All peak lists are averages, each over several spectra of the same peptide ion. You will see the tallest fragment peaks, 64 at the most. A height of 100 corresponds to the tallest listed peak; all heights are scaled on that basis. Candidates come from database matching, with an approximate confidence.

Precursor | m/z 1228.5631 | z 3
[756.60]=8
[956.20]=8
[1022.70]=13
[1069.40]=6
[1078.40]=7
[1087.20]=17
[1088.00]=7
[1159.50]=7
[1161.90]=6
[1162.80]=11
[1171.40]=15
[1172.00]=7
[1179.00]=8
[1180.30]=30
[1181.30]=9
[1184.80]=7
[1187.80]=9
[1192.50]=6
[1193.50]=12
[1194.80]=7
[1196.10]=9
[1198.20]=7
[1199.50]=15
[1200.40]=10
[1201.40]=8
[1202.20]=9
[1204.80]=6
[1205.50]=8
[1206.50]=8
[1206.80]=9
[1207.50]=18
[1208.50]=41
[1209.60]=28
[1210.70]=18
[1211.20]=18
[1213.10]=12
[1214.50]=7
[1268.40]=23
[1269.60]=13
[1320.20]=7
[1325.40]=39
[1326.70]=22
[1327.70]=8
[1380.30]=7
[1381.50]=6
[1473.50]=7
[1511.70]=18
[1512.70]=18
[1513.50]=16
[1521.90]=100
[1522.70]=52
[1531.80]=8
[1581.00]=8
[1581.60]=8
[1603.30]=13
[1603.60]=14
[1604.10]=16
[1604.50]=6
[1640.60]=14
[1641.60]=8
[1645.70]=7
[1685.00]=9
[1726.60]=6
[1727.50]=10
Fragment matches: y9 1171.40 | y10 1268.40 | y11 1325.40 | y12 1511.70 | y13 1640.60 | y21++ 1161.90 | y25++ 1380.30 | y28++ 1521.90 | y29++ 1603.60 | y30++ 1685.00 | b20++ 1022.70 | b21++ 1087.20 | b22++ 1180.30 | b23++ 1208.50 | b31++ 1726.60 | b11-H2O 1206.50 | b23-H2O++ or y32+++ 1199.50 | y10 13C 1269.60 | y12 13C 1512.70 | y13 13C 1641.60
Ranking:
1) SEVYYPGETVVHGPGEATAVEWGPNTWM[+15.9949]VEYGR 90%
PTMs: oxidation on M28 | Intensity explained: 46% | Protein match: Sigma non-opioid intracellular receptor 1 (Sigmar1, Q9R0C9) | Protein positions: 143-175 | Protein's organism: Rattus norvegicus | Residues the ladder does not order: S1-V3, P6-E8, T9-H12, G13-V20, N25-Y31, G32-R33

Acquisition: Biological source: Rattus norvegicus. Precursor fragmentation: CID. Fragment tolerance: 0.5 m/z.